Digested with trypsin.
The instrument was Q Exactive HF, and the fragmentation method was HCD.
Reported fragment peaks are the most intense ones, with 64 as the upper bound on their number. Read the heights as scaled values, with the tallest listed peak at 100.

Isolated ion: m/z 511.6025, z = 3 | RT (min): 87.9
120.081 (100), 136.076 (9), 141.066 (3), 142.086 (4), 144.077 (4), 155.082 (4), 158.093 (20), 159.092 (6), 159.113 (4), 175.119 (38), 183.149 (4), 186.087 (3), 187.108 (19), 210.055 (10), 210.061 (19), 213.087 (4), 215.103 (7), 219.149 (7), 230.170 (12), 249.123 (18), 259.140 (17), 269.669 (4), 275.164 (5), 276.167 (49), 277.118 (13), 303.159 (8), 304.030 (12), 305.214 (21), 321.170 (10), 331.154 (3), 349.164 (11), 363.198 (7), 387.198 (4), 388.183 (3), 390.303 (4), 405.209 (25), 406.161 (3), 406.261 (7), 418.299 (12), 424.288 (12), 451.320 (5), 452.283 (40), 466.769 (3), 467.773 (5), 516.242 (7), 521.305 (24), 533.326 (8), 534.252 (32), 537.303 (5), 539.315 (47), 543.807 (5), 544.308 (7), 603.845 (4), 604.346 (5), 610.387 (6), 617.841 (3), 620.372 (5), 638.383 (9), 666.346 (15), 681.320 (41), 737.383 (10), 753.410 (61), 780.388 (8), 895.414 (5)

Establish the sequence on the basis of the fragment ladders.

For the precursor at m/z 511.6025 in charge state 3+, the neutral mass is 1531.786 Da.

y ladder, read from the C-terminal end, beginning with water plus a proton (19.018):
y1 175.119: +156.101 = R
y2 276.167: +101.048 = T
y3 405.209: +129.042 = E
y4 534.252: +129.043 = E
y5 681.320: +147.068 = F
y6 780.388: +99.068 = V
y7 895.414: +115.026 = D
Spacing between the final y ion and MH+: 637.38 = a gap, not read here

b ladder from the N-terminus, baseline proton = 1.007:
b1 452.283: +451.276 = F with the terminal +304.21
b2 539.315: +87.032 = S
b3 638.383: +99.068 = V
b4 753.410: +115.027 = D

The peptide matched here is (tmtpro)-FSVDVFEETR; its mass is calculated as 1531.784 Da.

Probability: 99%
What each peak is: 120.081 F immonium | 158.093 y1-NH3+ | 159.113 internal SV-CO | 175.119 y1+ | 187.108 internal SV | 215.103 internal VD | 249.123 internal FE-CO | 259.140 y2-NH3+ | 276.167 y2+ | 277.118 internal FE | 305.214 cleaved tag | 387.198 y3-H2O+ | 388.183 y3-NH3+ | 405.209 y3+ | 406.161 internal FEE | 424.288 a1+ | 452.283 b1+ | 516.242 y4-H2O+ | 521.305 b2-H2O+ | 534.252 y4+ | 539.315 b2+ | 610.387 a3+ | 620.372 b3-H2O+ | 638.383 b3+ | 681.320 y5+ | 753.410 b4+ | 780.388 y6+ | 895.414 y7+